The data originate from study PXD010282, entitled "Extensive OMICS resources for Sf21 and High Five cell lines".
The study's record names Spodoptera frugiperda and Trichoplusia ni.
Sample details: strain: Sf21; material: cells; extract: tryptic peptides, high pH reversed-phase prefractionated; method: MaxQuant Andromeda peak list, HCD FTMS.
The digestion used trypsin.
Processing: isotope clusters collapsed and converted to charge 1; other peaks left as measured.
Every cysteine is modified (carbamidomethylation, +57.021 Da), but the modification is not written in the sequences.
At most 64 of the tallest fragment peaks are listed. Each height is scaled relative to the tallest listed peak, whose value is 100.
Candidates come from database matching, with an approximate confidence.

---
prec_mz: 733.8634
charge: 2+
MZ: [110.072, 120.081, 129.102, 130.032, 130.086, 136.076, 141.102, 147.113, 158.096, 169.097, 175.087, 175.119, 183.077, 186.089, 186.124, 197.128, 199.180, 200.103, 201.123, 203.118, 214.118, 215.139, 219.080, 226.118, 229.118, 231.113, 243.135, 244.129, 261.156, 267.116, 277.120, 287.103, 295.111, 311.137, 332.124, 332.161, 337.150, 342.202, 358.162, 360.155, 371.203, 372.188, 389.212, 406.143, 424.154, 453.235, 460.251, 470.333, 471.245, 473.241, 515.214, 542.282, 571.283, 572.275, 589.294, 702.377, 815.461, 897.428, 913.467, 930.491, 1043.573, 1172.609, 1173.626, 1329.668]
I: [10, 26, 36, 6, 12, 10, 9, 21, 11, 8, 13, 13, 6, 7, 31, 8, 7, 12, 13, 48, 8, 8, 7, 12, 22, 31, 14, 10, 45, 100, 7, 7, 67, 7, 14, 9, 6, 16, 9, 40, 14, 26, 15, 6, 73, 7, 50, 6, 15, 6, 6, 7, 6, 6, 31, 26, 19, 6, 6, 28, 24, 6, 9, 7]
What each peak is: 147.113: y1 | 261.156: y2 | 389.212: y3 | 460.251: y4 | 589.294: y5 | 702.377: y6 | 815.461: y7 | 930.491: y8 | 1043.573: y9 | 1172.609: y10 | 295.111: b2 | 424.154: b3 | 129.102: y1-H2O | 130.086: y1-NH3 | 244.129: y2-NH3 | 371.203: y3-H2O | 372.188: y3-NH3 | 571.283: y5-H2O | 913.467: y8-NH3 | 231.113: b2-CH4SO | 360.155: b3-CH4SO | 406.143: b3-H2O | 473.241: b4-CH4SO | 267.116: a2 | 200.103: internal AQ | 201.123: internal LD-CO | 215.139: internal EL-CO | 229.118: internal LD | 243.135: internal EL | 277.120: internal FE | 342.202: internal LDL | 358.162: internal ELD | 471.245: internal ELDL | 120.081: imm F
Ranked matches: {"M(ox)FELDLLEAQNK": 0.99}
Formula: C64H103N15O22S
Theoretical neutral mass: 1465.7123 Da
Mass error: -0.0 ppm
Intensity explained: 73%
Precursor neutral mass: 1465.712 Da
Residues the ladder does not order: M1-F2